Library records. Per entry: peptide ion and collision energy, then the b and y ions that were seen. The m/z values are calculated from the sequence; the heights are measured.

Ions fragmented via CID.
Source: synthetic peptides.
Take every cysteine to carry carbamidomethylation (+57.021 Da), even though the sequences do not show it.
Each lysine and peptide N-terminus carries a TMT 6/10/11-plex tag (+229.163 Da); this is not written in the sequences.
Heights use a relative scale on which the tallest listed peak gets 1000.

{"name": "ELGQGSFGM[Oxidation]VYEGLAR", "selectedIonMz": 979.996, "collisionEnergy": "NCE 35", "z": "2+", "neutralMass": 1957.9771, "ms2": [[359.213,10,"b_1"],[416.262,20,"y_4"],[472.297,10,"b_2"],[657.377,10,"b_4"],[948.499,1000,"b_7"]]}

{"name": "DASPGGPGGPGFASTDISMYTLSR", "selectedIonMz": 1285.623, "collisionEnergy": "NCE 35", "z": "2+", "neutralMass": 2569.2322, "ms2": [[375.235,10,"y_3"],[416.234,80,"b_2"],[476.283,60,"y_4"],[503.266,270,"b_3"],[639.346,100,"y_5"],[657.341,130,"b_5"],[672.827,20,"y_12²⁺"],[714.362,260,"b_6"],[746.361,20,"y_13²⁺"],[770.387,100,"y_6"],[811.415,30,"b_7"],[823.398,50,"y_15²⁺"],[857.419,230,"y_7"],[868.436,130,"b_8"],[880.420,20,"y_17²⁺"],[925.458,280,"b_9"],[928.946,60,"y_18²⁺"],[957.457,70,"y_19²⁺"],[970.503,1000,"y_8"],[985.967,20,"y_20²⁺"],[1022.510,30,"b_10"],[1034.494,410,"y_21²⁺"],[1078.010,20,"y_22²⁺"],[1079.532,90,"b_11"],[1085.530,110,"y_9"],[1113.528,130,"y_23²⁺"],[1186.577,170,"y_10"],[1226.600,200,"b_12"],[1273.609,120,"y_11"],[1297.637,70,"b_13"],[1344.646,300,"y_12"],[1384.669,40,"b_14"],[1485.717,30,"b_15"],[1491.715,90,"y_13"],[1548.736,60,"y_14"],[1600.744,470,"b_16"],[1645.789,320,"y_15"],[1702.811,170,"y_16"],[1713.828,70,"b_17"],[1759.832,80,"y_17"],[1800.860,40,"b_18"],[1856.885,260,"y_18"],[1913.906,120,"y_19"],[1931.901,50,"b_19"],[1970.928,60,"y_20"]]}

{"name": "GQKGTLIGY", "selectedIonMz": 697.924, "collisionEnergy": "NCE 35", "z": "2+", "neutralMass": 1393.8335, "ms2": [[287.192,10,"b_1"],[415.250,30,"b_2"],[465.271,210,"y_4"],[522.334,810,"b_6²⁺"],[566.318,10,"y_5"],[578.876,1000,"b_7²⁺"],[607.387,390,"b_8²⁺"],[772.508,20,"b_3"],[829.530,10,"b_4"],[930.577,20,"b_5"],[980.598,20,"y_7"],[1043.661,30,"b_6"]]}

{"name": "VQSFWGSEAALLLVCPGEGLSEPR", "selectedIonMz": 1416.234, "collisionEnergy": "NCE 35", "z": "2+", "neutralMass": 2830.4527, "ms2": [[457.297,69,"b_2"],[488.246,56,"y_4"],[544.329,83,"b_3"],[601.330,28,"y_5"],[657.330,14,"y_12²⁺"],[658.352,153,"y_6"],[691.398,194,"b_4"],[770.414,56,"y_14²⁺"],[787.394,28,"y_7"],[841.451,42,"y_16²⁺"],[844.416,83,"y_8"],[877.477,250,"b_5"],[934.498,208,"b_6"],[941.469,542,"y_9"],[949.488,56,"y_18²⁺"],[977.999,69,"y_19²⁺"],[1021.530,250,"b_7"],[1071.038,139,"y_20²⁺"],[1101.499,1000,"y_10"],[1144.573,125,"y_21²⁺"],[1150.573,528,"b_8"],[1188.089,139,"y_22²⁺"],[1200.568,514,"y_11"],[1221.610,625,"b_9"],[1292.647,778,"b_10"],[1313.652,556,"y_12"],[1405.731,42,"b_11"],[1426.736,250,"y_13"],[1518.815,625,"b_12"],[1539.820,250,"y_14"],[1610.857,278,"y_15"],[1631.899,486,"b_13"],[1681.894,389,"y_16"],[1730.968,403,"b_14"],[1810.937,97,"y_17"],[1890.999,153,"b_15"],[1897.969,167,"y_18"],[1954.990,264,"y_19"],[1988.051,28,"b_16"]]}

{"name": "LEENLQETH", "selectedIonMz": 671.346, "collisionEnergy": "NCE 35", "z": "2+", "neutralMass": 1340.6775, "ms2": [[257.124,262,"y_2"],[343.254,71,"b_1"],[371.180,24,"y_6²⁺"],[386.167,119,"y_3"],[472.297,190,"b_2"],[500.223,71,"y_8²⁺"],[514.226,167,"y_4"],[601.339,214,"b_3"],[627.310,524,"y_5"],[715.382,476,"b_4"],[741.353,71,"y_6"],[828.466,548,"b_5"],[870.395,95,"y_7"],[956.525,619,"b_6"],[999.438,48,"y_8"],[1085.568,976,"b_7"],[1186.615,1000,"b_8"]]}

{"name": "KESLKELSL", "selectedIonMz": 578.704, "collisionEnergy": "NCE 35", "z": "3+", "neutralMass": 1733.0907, "ms2": [[219.134,45,"y_2"],[294.218,136,"b_1²⁺"],[358.739,682,"b_2²⁺"],[402.255,364,"b_3²⁺"],[458.797,1000,"b_4²⁺"],[466.305,91,"y_6²⁺"],[587.428,91,"b_1"],[637.426,318,"b_5²⁺"],[701.947,318,"b_6²⁺"],[716.471,91,"b_2"],[758.489,273,"b_7²⁺"],[802.005,45,"b_8²⁺"],[803.503,136,"b_3"],[818.518,227,"y_5"],[931.603,91,"y_6"],[1018.635,318,"y_7"],[1147.677,91,"y_8"]]}

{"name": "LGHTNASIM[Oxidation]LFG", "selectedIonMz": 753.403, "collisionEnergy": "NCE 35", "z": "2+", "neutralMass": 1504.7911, "ms2": [[412.235,10,"b_6²⁺"],[455.751,20,"b_7²⁺"],[483.227,30,"y_4"],[512.293,40,"b_8²⁺"],[537.335,30,"b_3"],[553.769,70,"y_10²⁺"],[585.811,790,"b_9²⁺"],[596.311,20,"y_5"],[638.382,40,"b_4"],[642.353,1000,"b_10²⁺"],[683.343,40,"y_6"],[715.887,610,"b_11²⁺"],[823.462,50,"b_6"],[910.494,30,"b_7"],[969.471,10,"y_9"],[1023.578,90,"b_8"],[1170.614,20,"b_9"]]}

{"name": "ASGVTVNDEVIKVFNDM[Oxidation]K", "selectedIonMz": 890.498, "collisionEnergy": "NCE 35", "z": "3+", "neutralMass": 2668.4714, "ms2": [[376.276,59,"y_1"],[523.311,177,"y_2"],[544.329,59,"b_4"],[645.377,59,"b_5"],[744.445,59,"b_6"],[752.381,118,"y_4"],[836.488,471,"b_12²⁺"],[848.989,235,"y_10²⁺"],[858.488,294,"b_7"],[959.556,177,"b_14²⁺"],[973.515,235,"b_8"],[998.518,59,"y_6"],[1016.578,118,"b_15²⁺"],[1063.582,59,"y_14²⁺"],[1074.091,1000,"b_16²⁺"],[1102.558,59,"b_9"],[1185.143,59,"y_17²⁺"],[1201.626,59,"b_10"]]}